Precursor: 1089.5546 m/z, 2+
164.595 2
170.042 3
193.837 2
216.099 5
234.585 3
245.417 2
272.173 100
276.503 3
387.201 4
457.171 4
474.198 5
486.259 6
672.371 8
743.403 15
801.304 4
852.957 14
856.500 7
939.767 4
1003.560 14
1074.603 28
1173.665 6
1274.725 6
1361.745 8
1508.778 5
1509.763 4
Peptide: SQSGNPVM(ox)STVAFLASVVDPR - very high, 99%
Mods: oxidation on M8
Chemical formula: C93H152N26O32S
Theoretical neutral mass: 2177.0787 Da
Precursor error: +7.3 ppm
Explained intensity: 87%
Bond coverage: 13 of 20
Observed mass: 2177.095 Da
Peaks accounted for: 272.17 [y2] | 1074.60 [y10] | 743.40 [y7] | 1003.56 [y9] | 852.96 [y16 2+] | 672.37 [y6] | 1361.75 [y13] | 856.50 [y8] | 1173.67 [y11] | 1274.73 [y12] | 474.20 [b5] | 1508.78 [y14] | 216.10 [b2] | 387.20 [y3] | 457.17 [b5-NH3]

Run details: Taxonomy: Homo sapiens. The data were collected using HCD fragmentation.